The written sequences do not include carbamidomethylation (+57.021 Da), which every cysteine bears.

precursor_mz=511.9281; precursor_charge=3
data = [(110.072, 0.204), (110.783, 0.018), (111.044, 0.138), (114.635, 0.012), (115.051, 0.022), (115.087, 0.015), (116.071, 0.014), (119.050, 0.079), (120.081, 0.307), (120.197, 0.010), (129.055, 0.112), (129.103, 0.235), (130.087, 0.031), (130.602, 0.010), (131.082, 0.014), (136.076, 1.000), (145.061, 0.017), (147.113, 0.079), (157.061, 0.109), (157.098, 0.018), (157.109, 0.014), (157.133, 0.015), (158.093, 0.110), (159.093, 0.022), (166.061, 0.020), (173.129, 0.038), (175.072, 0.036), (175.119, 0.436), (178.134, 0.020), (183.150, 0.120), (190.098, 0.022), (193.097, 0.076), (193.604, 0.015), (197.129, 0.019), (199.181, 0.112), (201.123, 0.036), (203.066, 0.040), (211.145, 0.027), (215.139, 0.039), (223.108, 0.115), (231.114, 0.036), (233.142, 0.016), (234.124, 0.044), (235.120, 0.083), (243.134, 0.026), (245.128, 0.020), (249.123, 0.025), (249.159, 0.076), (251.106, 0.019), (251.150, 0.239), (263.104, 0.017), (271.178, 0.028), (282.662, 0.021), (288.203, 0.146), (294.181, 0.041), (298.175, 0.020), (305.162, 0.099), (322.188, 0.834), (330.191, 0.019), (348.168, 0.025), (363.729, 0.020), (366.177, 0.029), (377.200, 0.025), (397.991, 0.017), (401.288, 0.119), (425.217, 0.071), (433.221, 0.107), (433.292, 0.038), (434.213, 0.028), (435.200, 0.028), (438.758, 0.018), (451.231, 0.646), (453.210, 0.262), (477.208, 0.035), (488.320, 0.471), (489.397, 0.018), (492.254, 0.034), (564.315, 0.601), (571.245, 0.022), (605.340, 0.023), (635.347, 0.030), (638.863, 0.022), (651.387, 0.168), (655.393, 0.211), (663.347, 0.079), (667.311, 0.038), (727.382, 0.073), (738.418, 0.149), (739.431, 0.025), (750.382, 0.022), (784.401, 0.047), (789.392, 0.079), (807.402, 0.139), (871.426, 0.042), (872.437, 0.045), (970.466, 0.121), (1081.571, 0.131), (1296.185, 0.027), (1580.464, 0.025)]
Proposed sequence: SDLHPISGYLEFR
Match confidence: 99%
Mods: none; Elemental formula: C70H104N18O21; Cleavages seen: 9 of 12; Protein: Adhesion G-protein coupled receptor V1 (ADGRV1, Q8WXG9); Location: 1505-1517; Neutral mass: 1532.762 Da; Order taken from the database: S1-D2, L3-H4, P5-I6
Assignments:
| m/z | ion |
|---|---|
| 136.076 | imm. Y |
| 322.188 | y2+ |
| 451.231 | y3+ |
| 564.315 | y4+ |
| 175.119 | y1+ |
| 120.081 | imm. F |
| 453.210 | b4+ |
| 251.150 | int(LH) |
| 110.072 | imm. H |
| 807.402 | b8+ |
| 1081.571 | y9+ |
| 970.466 | b9+ |
| 183.150 | int(PI-CO) |
| 158.093 | y1-NH3+ |
| 433.221 | y3-H2O+ |
| 305.162 | y2-NH3+ |
| 235.120 | int(HP) |
| 789.392 | b8-H2O+ |
| 663.347 | b6+ |
| 727.382 | y5+ |
| 425.217 | a4+ |
| 784.401 | y6+ |
| 871.426 | y7+ |
| 203.066 | b2+ |
| 215.139 | int(LE-CO) |
| 173.129 | int(IS-CO) |
| 201.123 | int(IS) |
| 175.072 | a2+ |
| 366.177 | int(DLH) |
| 435.200 | b4-H2O+ |
| 211.145 | int(PI) |
| 243.134 | int(LE) |
| 750.382 | b7+ |
| 282.662 | y4++ |
| 298.175 | int(PIS) |
| 145.061 | int(SG) |
| 157.109 | y1-H2O+ |

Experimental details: The sample was prepared from Homo sapiens. Cleaved with trypsin. Tandem mass spectra were obtained by HCD.